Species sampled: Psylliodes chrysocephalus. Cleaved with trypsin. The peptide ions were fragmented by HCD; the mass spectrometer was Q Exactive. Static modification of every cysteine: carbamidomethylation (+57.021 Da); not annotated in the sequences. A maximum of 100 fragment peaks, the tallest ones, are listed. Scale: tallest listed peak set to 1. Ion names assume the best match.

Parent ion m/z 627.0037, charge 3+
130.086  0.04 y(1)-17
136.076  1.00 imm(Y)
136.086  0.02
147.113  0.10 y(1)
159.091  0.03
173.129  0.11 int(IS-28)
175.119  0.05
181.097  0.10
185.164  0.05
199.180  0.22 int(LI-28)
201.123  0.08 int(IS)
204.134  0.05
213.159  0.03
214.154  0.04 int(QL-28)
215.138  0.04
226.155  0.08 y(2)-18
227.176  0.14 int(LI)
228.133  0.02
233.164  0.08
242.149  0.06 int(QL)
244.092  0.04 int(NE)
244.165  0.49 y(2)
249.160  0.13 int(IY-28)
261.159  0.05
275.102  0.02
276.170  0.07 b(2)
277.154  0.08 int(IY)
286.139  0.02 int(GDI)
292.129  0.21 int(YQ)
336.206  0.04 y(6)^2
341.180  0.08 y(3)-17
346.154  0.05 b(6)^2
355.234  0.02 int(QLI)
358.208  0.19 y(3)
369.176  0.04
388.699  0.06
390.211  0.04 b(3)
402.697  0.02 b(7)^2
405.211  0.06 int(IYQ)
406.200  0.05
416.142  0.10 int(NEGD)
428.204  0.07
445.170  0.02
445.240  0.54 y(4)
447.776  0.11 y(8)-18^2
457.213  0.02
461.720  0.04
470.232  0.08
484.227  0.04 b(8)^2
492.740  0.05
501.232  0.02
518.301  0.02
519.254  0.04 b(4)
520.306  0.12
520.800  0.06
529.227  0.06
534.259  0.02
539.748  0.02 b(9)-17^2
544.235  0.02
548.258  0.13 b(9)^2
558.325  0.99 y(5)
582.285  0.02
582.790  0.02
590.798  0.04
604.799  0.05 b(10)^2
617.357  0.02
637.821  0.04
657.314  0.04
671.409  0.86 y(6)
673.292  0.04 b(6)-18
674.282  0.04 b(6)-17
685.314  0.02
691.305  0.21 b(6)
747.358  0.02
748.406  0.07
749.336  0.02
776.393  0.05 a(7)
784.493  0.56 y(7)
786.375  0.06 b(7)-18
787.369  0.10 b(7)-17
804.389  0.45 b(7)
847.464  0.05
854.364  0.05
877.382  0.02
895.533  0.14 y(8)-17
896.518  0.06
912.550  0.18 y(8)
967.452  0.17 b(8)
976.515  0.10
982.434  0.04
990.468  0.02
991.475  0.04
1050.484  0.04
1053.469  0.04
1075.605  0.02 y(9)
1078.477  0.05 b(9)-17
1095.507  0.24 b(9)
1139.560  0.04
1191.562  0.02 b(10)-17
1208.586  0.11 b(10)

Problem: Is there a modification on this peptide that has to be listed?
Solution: Nope.

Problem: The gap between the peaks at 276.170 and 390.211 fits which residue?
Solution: Between the peaks lies a gap of 114.041, matching asparagine (N), for which the residue mass is 114.043.

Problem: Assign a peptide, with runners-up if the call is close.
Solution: FKNEGDIYQLIISNPK
Match probability: 99%

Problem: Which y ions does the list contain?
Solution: y1, y2, y3, y4, y5, y6, y7, y8 and y9.

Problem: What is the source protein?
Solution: non-specific serine/threonine protein kinase (PSYICH_LOCUS4557, A0A9P0CR31), residues 1652 to 1667.

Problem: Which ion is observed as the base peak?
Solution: That's imm(Y) at m/z 136.076, in other words the immonium ion of tyrosine.